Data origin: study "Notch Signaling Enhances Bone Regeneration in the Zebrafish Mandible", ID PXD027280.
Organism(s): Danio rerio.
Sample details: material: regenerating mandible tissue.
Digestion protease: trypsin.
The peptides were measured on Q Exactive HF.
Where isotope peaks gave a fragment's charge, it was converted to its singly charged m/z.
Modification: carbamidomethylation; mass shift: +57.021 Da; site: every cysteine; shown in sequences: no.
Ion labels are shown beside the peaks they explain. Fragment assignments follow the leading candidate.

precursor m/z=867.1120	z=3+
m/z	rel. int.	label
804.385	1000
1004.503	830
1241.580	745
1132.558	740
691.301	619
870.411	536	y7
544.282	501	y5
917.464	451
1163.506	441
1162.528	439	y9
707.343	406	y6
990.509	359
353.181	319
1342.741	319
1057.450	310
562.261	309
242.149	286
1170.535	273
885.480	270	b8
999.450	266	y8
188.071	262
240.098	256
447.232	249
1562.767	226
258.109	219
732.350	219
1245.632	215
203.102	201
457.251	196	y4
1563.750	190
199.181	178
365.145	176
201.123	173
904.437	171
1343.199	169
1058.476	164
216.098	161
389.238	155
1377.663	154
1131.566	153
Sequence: M(ox)LNVGLLQPAAVTIYEYYSPNAR [90%]
Chemical formula: C118H183N29O35S; Mass error: -0.4 ppm; Intensity explained: 20%; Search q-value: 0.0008; Protein: Complement C3a.1 precursor (c3a.1, A0A8M1P7C1); Species: Danio rerio; Precursor neutral mass: 2598.314 Da; Stretches of unproven order: M1-Q8, P9-I14, P20-R23
Probable co-eluting peptide: LAQDGSDNQQIALLQSLLEDANSR [z=3] - y4 = 447.232 | y6 = 691.301 | y7 = 804.385 | y8 = 917.464 | y9 = 1004.503 | b10 = 1057.450 | y10 = 1132.558 | b11 = 1170.535 | b12 = 1241.580 | y11 = 1245.632